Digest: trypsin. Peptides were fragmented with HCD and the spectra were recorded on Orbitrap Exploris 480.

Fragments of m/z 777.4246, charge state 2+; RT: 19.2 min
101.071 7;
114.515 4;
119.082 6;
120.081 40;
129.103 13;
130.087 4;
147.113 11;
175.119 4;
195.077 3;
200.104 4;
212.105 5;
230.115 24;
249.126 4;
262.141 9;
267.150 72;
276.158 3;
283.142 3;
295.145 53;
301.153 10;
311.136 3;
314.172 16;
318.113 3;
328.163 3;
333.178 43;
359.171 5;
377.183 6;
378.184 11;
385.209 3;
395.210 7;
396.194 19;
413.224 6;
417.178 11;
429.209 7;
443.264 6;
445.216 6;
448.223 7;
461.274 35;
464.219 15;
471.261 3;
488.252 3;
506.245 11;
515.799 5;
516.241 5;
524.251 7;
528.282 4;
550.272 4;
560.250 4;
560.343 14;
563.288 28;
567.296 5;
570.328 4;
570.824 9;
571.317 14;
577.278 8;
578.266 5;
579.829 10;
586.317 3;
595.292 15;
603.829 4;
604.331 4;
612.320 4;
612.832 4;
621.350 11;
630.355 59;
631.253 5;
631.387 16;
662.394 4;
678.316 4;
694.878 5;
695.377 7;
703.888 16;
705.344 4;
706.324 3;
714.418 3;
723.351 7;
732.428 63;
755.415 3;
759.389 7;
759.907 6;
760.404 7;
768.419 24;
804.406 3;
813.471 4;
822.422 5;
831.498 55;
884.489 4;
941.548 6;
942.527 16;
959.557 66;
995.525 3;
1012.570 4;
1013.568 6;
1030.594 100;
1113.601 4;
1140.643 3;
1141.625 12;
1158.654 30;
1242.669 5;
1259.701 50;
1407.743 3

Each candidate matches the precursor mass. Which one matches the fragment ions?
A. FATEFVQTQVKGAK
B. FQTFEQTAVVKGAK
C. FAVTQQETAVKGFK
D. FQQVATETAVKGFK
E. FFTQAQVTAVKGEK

The peptide is FFTQAQVTAVKGEK (E).

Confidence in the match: 99%
Marked peaks: y10 1030.594; a2 267.150; y9 959.557; y7 732.428; y12 2+ 630.355; y8 831.498; b2 295.145; y12 1259.701; y3 333.178; F immonium 120.081; y4 461.274; y11 1158.654; prec-H2O 2+ 768.419; internal TQ 230.115; b3 396.194; y9-NH3 942.527; y13 2+ 703.888; y6 631.387; b5 595.292; y11-NH3 2+ 571.317; y5 560.343; y1-H2O 129.103; y11-NH3 1141.625; y12-H2O 2+ 621.350; b3-H2O 378.184; y1 147.113; b4-H2O 506.245; y11 2+ 579.829; internal TQA 301.153; y11-H2O 2+ 570.824; b5-H2O 577.278; y13-NH3 2+ 695.377; internal FTQA 448.223; b4 524.251; b6 723.351; Q immonium 101.071; internal TQAQ 429.209; y4-H2O 443.264; y9-H2O 941.548; y10-NH3 1013.568; internal FTQ 377.183; b7 822.422; a5 567.296; internal FTQ-H2O 359.171; y12-NH3 1242.669; b5-NH3 578.266; y13-H2O 2+ 694.878; internal TQ-H2O 212.105; y10 2+ 515.799; y1-NH3 130.087; b6-H2O 705.344; internal QA 200.104; internal FT 249.126; b13 1407.743; internal QAQ 328.163; b6-NH3 706.324; internal TQA-H2O 283.142; y11-H2O 1140.643; b7-H2O 804.406; y2 276.158; y7-H2O 714.418